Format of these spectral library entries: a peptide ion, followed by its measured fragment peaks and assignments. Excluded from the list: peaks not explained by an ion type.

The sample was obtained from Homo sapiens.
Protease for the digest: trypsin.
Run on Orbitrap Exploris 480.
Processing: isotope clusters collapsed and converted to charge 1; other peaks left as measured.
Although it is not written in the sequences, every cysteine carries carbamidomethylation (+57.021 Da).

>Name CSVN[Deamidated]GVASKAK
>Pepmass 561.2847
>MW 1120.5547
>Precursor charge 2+
# mz Abundance Ion
129.102 21 y1-H2O
133.043 26 a1
147.113 9 y1
216.134 10 int. SK
218.150 7 y2
220.075 36 a2
230.059 21 b2-H2O
248.070 40 b2
272.124 7 int. VN[Deamidated]G
315.166 5 int. GVAS
329.128 33 b3-H2O
347.137 14 b3
388.219 6 y8(2+)
433.276 7 y4
504.315 14 y5
603.385 6 y6
660.404 27 y7
775.429 100 y8
856.490 5 y9-H2O
874.498 50 y9
961.532 12 y10
$$$$
P(correct): 0.99